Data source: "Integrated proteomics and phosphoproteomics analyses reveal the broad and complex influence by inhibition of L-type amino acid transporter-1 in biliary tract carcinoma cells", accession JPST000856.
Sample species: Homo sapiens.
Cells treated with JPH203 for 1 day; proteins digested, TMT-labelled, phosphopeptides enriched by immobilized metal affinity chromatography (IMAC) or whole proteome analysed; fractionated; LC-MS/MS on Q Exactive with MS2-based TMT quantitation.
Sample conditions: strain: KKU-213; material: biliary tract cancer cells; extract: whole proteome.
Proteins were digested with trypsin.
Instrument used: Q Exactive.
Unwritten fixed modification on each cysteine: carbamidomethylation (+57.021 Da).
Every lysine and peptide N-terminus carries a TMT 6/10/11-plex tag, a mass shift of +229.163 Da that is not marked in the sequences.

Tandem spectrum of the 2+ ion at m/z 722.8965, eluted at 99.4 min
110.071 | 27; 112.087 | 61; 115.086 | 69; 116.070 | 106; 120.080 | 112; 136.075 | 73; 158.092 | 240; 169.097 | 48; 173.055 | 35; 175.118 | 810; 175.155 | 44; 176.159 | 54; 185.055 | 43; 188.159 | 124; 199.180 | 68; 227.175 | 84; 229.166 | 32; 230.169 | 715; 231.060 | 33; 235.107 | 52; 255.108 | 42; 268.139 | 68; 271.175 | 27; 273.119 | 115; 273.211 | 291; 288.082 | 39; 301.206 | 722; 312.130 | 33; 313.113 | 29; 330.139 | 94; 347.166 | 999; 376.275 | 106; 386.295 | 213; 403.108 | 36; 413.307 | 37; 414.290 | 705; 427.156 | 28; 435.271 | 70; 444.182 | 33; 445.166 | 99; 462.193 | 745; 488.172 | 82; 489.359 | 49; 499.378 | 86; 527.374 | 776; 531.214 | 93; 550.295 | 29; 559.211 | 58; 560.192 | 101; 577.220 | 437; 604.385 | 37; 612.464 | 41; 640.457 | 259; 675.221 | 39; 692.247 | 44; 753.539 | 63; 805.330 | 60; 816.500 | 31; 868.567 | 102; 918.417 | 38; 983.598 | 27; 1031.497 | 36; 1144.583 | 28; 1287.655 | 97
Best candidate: AILILDN[Deamidated]DGDR
Conf.: 99%
Mods: deamidation on N7
Formula: C59[13C]4H106N15[15N]O22
Matched intensity: 84%
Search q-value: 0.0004
Order taken from the database: G9-D10
Fragment ions: R-NH3 immonium = 112.09, y1-NH3+ = 158.09, int(DG) = 173.06, y1+ = 175.12, int(IL-CO) = 199.18, int(IL) = 227.18, tag ion = 230.17, int(DN[Deamidated]) = 231.06, y2-NH3+ = 273.12, a1+ = 273.21, int(N[Deamidated]DG) = 288.08, b1+ = 301.21, y3-NH3+ = 330.14, y3+ = 347.17, a2+ = 386.30, int(DN[Deamidated]DG) = 403.11, b2+ = 414.29, y4-H2O+ = 444.18, y4-NH3+ = 445.17, y4+ = 462.19, a3+ = 499.38, b3+ = 527.37, y5-H2O+ = 559.21, y5-NH3+ = 560.19, y5+ = 577.22, a4+ = 612.46, b4+ = 640.46, y6-NH3+ = 675.22, y6+ = 692.25, b5+ = 753.54, y7+ = 805.33, b6+ = 868.57, y8+ = 918.42, b7+ = 983.60, y9+ = 1031.50, y10+ = 1144.58